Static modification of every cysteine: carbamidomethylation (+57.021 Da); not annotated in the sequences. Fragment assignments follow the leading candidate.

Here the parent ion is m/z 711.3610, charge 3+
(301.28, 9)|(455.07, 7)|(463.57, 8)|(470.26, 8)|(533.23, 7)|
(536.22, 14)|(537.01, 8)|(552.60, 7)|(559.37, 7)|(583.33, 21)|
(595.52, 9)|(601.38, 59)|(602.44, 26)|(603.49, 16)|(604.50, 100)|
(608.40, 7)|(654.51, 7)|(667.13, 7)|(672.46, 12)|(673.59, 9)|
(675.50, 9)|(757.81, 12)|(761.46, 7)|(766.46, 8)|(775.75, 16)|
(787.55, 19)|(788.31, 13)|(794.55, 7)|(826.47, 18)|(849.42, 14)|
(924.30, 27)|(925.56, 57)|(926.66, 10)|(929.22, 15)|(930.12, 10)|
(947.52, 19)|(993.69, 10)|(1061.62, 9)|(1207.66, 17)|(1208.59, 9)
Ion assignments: y5(2+) 301.28, b8(2+) 463.57, b4 470.26, b5 or y5-18 583.33, y10-18(2+) 595.52, y5 601.38, y5 M+1 602.44, y10(2+) 604.50, y6 672.46, y13(2+) 775.75, y7 787.55, b7 826.47, b8 925.56, b8 M+1 926.66, y8 947.52, b17(2+) or y17-18(2+) 993.69, y10 1207.66, y10 M+1 1208.59
Top candidate: KDLLIENVPYCDAPTQKQ
Probability correct: 0.99
Mods: only the fixed ones
Chemical formula: C93H150N24O31S
Error: -0.4 ppm
Backbone bonds with an ion: 8 of 17

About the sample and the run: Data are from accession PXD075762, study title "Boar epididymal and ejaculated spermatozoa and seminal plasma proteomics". This one is from Sus scrofa domesticus. SDS protein extraction, SDS-PAGE (4-20%) cut into 20 bands, in-gel digestion, C18 zip-tip cleanup; nanoLC (PepMap C18 50 cm, 90 min gradient) on LTQ Orbitrap Velos, positive DDA top-20 CID. Sample details: strain: Pietrain; material: epididymal spermatozoa; health: mature fertile; fraction: gel band 18; extract: SDS extraction, SDS-PAGE in-gel tryptic digest. Peptides were generated by digestion with trypsin. MS instrument: LTQ Orbitrap Velos | fragmentation: CID. Fragment m/z values are accurate only to about 0.5.